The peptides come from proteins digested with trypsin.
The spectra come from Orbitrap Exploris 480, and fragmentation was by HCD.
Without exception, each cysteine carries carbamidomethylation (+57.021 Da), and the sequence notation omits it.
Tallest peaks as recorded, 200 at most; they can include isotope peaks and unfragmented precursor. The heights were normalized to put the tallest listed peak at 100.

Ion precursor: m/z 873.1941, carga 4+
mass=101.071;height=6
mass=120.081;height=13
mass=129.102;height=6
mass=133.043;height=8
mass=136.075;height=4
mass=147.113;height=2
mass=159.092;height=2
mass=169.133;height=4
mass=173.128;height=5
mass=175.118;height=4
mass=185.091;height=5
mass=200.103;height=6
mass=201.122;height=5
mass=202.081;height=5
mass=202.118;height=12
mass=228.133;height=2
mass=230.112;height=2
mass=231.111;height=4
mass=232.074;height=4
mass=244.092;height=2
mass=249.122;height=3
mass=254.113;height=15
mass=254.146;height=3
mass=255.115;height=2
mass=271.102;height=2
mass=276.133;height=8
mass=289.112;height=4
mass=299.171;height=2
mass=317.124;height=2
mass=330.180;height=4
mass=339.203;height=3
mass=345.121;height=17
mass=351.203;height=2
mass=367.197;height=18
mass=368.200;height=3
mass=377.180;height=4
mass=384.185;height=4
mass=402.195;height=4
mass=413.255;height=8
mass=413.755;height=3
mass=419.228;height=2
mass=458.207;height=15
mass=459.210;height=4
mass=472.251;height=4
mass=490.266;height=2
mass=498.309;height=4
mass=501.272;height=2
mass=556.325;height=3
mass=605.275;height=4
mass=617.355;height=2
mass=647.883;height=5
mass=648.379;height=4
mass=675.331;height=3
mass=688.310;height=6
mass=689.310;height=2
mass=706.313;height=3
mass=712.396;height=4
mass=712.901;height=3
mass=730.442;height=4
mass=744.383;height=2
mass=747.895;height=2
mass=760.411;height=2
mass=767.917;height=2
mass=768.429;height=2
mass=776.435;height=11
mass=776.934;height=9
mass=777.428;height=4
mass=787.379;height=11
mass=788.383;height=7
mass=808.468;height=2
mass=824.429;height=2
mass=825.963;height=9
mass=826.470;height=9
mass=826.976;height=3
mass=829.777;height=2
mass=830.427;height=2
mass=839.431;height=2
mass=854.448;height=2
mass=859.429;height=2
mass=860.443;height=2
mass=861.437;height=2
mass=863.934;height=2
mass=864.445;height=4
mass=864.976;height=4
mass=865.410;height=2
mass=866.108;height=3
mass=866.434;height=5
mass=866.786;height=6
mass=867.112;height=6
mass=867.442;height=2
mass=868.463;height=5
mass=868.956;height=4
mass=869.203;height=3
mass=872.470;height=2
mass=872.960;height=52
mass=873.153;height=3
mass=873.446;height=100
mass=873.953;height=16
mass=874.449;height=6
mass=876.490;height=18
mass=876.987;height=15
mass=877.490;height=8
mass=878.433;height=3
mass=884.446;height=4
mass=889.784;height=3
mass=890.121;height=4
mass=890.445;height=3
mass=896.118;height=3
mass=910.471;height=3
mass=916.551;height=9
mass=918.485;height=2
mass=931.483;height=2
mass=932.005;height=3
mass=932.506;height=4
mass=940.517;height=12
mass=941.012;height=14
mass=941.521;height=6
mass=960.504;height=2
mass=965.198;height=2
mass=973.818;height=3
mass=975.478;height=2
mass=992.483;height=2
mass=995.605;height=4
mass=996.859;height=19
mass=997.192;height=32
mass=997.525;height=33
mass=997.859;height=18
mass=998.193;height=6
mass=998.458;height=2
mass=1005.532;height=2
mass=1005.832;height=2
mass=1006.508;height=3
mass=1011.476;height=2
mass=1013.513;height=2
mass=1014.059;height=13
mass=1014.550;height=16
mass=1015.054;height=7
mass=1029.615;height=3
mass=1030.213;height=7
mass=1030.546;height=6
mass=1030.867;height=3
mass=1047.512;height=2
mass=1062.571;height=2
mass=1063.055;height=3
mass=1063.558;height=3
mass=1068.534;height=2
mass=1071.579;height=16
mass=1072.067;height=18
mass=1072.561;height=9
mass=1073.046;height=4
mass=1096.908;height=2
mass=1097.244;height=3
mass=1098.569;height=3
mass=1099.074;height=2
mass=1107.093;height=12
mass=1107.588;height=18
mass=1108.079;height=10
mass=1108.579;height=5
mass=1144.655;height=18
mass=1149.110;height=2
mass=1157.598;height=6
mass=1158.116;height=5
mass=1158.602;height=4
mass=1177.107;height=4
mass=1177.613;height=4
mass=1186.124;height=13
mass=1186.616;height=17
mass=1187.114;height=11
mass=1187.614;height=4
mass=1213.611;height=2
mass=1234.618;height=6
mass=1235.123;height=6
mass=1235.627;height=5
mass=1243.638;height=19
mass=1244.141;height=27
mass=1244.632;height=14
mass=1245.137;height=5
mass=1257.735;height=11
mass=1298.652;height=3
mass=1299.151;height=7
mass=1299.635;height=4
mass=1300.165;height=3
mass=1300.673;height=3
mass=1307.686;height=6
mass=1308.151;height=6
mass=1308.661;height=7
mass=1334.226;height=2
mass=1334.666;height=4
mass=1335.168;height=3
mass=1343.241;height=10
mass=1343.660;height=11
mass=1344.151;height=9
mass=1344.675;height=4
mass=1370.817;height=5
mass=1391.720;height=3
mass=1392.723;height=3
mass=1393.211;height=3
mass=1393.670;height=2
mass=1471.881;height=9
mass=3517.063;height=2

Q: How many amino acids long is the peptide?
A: It contains 32 residues.

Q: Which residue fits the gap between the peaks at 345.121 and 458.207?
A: Gap of 113.086 observed, consistent with residue mass 113.084 for leucine or isoleucine (L/I).

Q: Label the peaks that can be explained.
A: [(101.071, "imm Q"), (120.081, "imm F"), (133.043, "imm C(cam)"), (173.128, "internal TV-CO"), (175.118, "y1"), (185.091, "b2"), (200.103, "internal AQ"), (201.122, "internal TV"), (202.118, "internal QT-CO"), (228.133, "internal VQ"), (230.112, "internal QT"), (231.111, "internal FT-H2O"), (232.074, "internal AC"), (244.092, "internal QD"), (249.122, "internal FT"), (299.171, "internal VAQ"), (317.124, "a3"), (345.121, "b3"), (413.255, "y7²⁺"), (413.755, "y7²⁺ iso1"), (419.228, "internal FTVA"), (458.207, "b4"), (459.210, "b4 iso1"), (498.309, "y9²⁺"), (605.275, "b5"), (647.883, "y12²⁺"), (648.379, "y12²⁺ iso1"), (688.310, "b6-H2O"), (689.310, "b6-H2O iso1"), (706.313, "b6"), (712.396, "y13²⁺"), (712.901, "y13²⁺ iso1"), (767.917, "y14-NH3²⁺"), (776.435, "y14²⁺"), (776.934, "y14²⁺ iso1"), (787.379, "b7-H2O"), (788.383, "b7-H2O iso1"), (808.468, "y7-NH3"), (825.963, "y15²⁺"), (826.470, "y15²⁺ iso1"), (826.976, "y15²⁺ iso2"), (876.490, "y16²⁺"), (876.987, "y16²⁺ iso1"), (877.490, "y16²⁺ iso2"), (932.005, "y17-NH3²⁺"), (932.506, "y17-NH3²⁺ iso1"), (940.517, "y17²⁺"), (941.012, "y17²⁺ iso1"), (941.521, "y17²⁺ iso2"), (995.605, "y9"), (1005.532, "y18-NH3²⁺"), (1014.059, "y18²⁺"), (1062.571, "y19-H2O²⁺"), (1063.055, "y19-NH3²⁺"), (1063.558, "y19-NH3²⁺ iso1"), (1071.579, "y19²⁺"), (1098.569, "y20-NH3²⁺"), (1099.074, "y20-NH3²⁺ iso1"), (1107.093, "y20²⁺"), (1107.588, "y20²⁺ iso1"), (1149.110, "y21-NH3²⁺"), (1157.598, "y21²⁺"), (1177.107, "y22-H2O²⁺"), (1177.613, "y22-H2O²⁺ iso1"), (1186.124, "y22²⁺"), (1186.616, "y22²⁺ iso1"), (1187.114, "y22²⁺ iso2"), (1187.614, "y22²⁺ iso3"), (1234.618, "y23-H2O²⁺"), (1235.123, "y23-H2O²⁺ iso1"), (1235.627, "y23-H2O²⁺ iso2"), (1243.638, "y23²⁺"), (1244.141, "y23²⁺ iso1"), (1244.632, "y23²⁺ iso2"), (1245.137, "y23²⁺ iso3"), (1298.652, "y24-H2O²⁺"), (1299.151, "y24-NH3²⁺"), (1307.686, "y24²⁺"), (1334.666, "y25-NH3²⁺"), (1335.168, "y25-NH3²⁺ iso1"), (1392.723, "y26²⁺")]

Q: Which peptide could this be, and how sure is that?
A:
1. (+42.01)-AACIFTVAQDGTADFQTVQEAIDAVPLGNIRR, 99%
Looks chimeric with: FQTLIDLSVIEILSR/2 at m/z 874.00, with b2 276.133, b3 377.180, b4 490.266, y6 730.442, y8 916.551, y10 1144.655, y11 1257.735, y12 1370.817, y13 1471.881